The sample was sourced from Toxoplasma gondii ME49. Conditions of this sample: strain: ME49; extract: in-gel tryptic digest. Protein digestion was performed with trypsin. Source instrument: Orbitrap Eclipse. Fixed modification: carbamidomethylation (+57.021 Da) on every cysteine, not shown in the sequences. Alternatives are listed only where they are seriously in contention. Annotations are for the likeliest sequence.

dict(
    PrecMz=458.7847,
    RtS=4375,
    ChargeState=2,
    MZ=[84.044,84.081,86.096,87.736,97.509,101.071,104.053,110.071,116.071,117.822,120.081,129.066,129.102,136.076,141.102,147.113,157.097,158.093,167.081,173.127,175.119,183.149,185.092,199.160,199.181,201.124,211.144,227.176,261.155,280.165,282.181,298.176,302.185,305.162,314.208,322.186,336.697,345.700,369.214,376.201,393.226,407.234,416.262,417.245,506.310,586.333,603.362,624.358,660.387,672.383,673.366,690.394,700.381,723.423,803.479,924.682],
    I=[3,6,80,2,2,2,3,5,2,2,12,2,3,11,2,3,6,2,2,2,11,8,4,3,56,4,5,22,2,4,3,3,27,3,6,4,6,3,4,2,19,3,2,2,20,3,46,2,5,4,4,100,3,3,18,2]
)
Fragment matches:
- 86.096: L/I immonium
- 120.081: F immonium
- 157.097: SP-CO internal
- 158.093: y1-NH3
- 167.081: SP-H2O internal
- 173.127: LS-CO internal
- 175.119: y1
- 183.149: PL-CO internal
- 185.092: SP internal
- 199.181: a2
- 201.124: LS internal
- 211.144: PL internal
- 227.176: b2
- 280.165: LSP-H2O internal
- 282.181: PLA internal
- 298.176: LSP internal
- 302.185: y5²⁺
- 305.162: y2-NH3
- 314.208: b3
- 322.186: y2
- 336.697: y6-H2O²⁺
- 345.700: y6²⁺
- 369.214: SPLA internal
- 376.201: y3-NH3
- 393.226: y3
- 506.310: y4
- 586.333: y5-NH3
- 603.362: y5
- 672.383: y6-H2O
- 673.366: y6-NH3
- 690.394: y6
- 803.479: y7
Peptide call: LLSPLAFR
Confidence in the match: almost certain
Formula: C44H73N11O10
Calculated mass: 915.5542 Da
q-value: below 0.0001
Observed mass: 915.555 Da